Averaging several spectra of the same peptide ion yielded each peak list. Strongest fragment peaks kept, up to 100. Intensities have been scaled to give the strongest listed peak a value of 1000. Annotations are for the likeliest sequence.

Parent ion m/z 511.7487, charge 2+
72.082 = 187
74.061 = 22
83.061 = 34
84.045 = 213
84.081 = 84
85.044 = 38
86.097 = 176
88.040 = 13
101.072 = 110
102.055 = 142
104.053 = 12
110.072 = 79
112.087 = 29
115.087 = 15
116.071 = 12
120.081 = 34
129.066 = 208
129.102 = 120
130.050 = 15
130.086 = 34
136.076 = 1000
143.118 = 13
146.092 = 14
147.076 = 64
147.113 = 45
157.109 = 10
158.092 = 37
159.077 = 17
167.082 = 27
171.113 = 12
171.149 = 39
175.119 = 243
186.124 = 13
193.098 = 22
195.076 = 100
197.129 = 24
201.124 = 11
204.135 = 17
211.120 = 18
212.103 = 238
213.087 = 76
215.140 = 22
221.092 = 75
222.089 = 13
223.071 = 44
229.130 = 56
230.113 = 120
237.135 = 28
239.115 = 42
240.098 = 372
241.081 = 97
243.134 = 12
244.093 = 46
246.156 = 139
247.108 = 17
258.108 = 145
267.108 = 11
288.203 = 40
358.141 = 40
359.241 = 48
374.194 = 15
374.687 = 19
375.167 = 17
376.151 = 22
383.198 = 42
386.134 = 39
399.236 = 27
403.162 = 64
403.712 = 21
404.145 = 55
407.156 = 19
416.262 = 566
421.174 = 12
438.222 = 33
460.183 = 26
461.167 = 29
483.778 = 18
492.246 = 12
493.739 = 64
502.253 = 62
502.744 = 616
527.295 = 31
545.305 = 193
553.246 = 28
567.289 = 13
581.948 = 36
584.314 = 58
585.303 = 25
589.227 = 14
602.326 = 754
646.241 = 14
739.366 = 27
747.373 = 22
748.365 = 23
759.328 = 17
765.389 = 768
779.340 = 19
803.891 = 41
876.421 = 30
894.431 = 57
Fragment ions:
84.045 immonium E-H2O
86.097 immonium L/I
101.072 a1
102.055 immonium E
112.087 immonium R-NH3
136.076 immonium Y
143.118 int. GL-CO
157.109 y1-H2O
158.092 y1-NH3
171.113 int. GL
175.119 y1
193.098 int. YG-CO
221.092 int. YG
229.130 y2-NH3
230.113 a2
240.098 b2-H2O
241.081 b2-NH3
244.093 int. GEG
246.156 y2
258.108 b2
359.241 y3
374.194 y7-H2O++
374.687 y7-NH3++
383.198 y7++
399.236 y4-NH3
403.162 b3-H2O
404.145 b3-NH3
407.156 int. YGEG
416.262 y4
421.174 b3
460.183 b4-H2O
461.167 b4-NH3
502.744 prec-H2O++
527.295 y5-H2O
545.305 y5
584.314 y6-H2O
585.303 y6-NH3
589.227 b5-H2O
602.326 y6
646.241 b6-H2O
747.373 y7-H2O
748.365 y7-NH3
759.328 b7-H2O
765.389 y7
876.421 y8-H2O
894.431 y8
Best hit: QQ[Deamidated]YGEGLAR
Certainty: 90%
Competing matches: Q[Deamidated]QYGEGLAR (10%)
Formula: C43H67N13O16 | Explained intensity: 74% | Residues whose order the peaks leave open: none

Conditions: The sample is from Escherichia coli. Ions fragmented via HCD.